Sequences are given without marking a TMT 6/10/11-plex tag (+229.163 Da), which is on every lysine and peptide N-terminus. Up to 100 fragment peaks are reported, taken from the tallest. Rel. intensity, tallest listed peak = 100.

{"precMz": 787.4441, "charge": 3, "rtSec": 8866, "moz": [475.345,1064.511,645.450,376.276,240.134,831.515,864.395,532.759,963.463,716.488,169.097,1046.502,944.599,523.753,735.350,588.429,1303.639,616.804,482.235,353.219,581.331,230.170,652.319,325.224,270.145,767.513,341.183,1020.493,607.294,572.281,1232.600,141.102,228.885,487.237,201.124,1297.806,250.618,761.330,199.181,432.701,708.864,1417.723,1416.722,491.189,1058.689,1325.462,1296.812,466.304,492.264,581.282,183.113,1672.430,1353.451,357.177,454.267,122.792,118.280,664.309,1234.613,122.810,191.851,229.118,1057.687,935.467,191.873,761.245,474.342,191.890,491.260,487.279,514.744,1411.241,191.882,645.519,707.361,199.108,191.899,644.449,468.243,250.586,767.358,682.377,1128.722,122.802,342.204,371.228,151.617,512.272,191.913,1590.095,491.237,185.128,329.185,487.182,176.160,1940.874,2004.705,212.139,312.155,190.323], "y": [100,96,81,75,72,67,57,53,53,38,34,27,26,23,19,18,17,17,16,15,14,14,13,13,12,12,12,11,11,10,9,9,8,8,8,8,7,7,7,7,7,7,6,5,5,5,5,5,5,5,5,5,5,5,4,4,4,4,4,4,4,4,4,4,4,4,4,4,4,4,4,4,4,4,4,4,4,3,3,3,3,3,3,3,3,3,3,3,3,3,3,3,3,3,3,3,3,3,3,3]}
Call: FDDGAEVTPAALIDAGIVK
Match confidence: 0.99
Theoretical neutral mass: 2359.3041 Da | Share of listed intensity explained: 72% | Backbone bonds with an ion: 16 of 18 | Protein: Large ribosomal subunit protein uL15 (rplO, A0A0E3CNH0) | Observed mass: 2359.310 Da
Annotation:
141.102	int. PA-CO
169.097	int. PA
183.113	int. VT-H2O
185.128	int. AL
199.108	int. TP
201.124	int. VT
229.118	int. EV
230.170	intact tag
240.134	int. PAA
270.145	int. TPA
341.183	int. TPAA
342.204	int. LID
353.219	int. PAAL
357.177	int. GAEV
376.276	y1
466.304	int. PAALI
475.345	y2
492.264	b2
581.331	int. PAALID
588.429	y3
607.294	b3
645.450	y4
664.309	b4
707.361	a5
716.488	y5
735.350	b5
831.515	y6
864.395	b6
935.467	a7
944.599	y7
963.463	b7
1046.502	b8-H2O
1057.687	y8
1064.511	b8
1128.722	y9
1232.600	b10
1296.812	y11
1297.806	y11 isotope
1303.639	b11
1416.722	b12
1417.723	b12 isotope

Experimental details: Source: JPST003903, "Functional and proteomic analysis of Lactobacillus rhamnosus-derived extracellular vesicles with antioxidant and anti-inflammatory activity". Origin (species): Lacticaseibacillus rhamnosus. Experimental condition: strain: BS-Pro-8 (KCTC 15876BP); material: bacterial vesicles (extracellular vesicles and cell-derived vesicles, pooled); method: TMT 6-plex, nano-LC C18, Orbitrap Exploris 480; tmt channels: extracellular vesicles and cell-derived vesicles. Protease: trypsin. How were the ions fragmented? By HCD.